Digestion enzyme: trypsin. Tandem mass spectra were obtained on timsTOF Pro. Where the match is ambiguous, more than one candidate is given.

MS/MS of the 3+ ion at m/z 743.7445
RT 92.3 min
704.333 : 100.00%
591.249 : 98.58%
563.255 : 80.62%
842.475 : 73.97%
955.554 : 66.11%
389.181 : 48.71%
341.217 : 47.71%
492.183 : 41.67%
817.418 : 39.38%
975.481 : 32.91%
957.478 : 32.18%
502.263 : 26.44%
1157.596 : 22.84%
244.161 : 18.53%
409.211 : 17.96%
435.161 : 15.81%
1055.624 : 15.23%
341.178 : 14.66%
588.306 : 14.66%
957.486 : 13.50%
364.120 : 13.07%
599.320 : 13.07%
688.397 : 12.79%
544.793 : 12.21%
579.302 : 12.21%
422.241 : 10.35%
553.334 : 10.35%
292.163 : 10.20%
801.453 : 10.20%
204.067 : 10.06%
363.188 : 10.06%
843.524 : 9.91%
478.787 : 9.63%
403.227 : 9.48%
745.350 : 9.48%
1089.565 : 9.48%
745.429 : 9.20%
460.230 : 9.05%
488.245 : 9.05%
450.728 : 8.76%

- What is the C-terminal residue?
  Residue: lysine (K).

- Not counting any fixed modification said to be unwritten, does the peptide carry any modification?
  Yes, it has cyclisation to pyroglutamate on the N-terminus.

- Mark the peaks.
  y2 = 244.161; y3 = 341.217; b3 = 364.120; PGYA internal = 389.181; b8^2 = 409.211; b4 = 435.161; b9-H2O^2 = 450.728; b10^2 = 488.245; b5 = 492.183; PGYAI internal = 502.263; b11^2 = 544.793; a6 = 563.255; b12-H2O^2 = 579.302; b12^2 = 588.306; b6 = 591.249; PGYAIP internal = 599.320; y6 = 688.397; b7 = 704.333; y7 = 745.429; b8 = 817.418; y8 = 842.475; y9 = 955.554; b10-H2O = 957.478; b10 = 975.481; b12-H2O = 1157.596

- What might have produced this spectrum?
  * (pyro)-QHDAGVLITGLSVLPGYAIPPK (confident)

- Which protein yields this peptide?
  DBH-like monooxygenase protein 2 homolog (LOC113120504, A0A6P6RLI1, Carassius auratus), residues 329 to 350.

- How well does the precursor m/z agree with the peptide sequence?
  The error is -4.0 ppm, given a calculated m/z of 743.7474.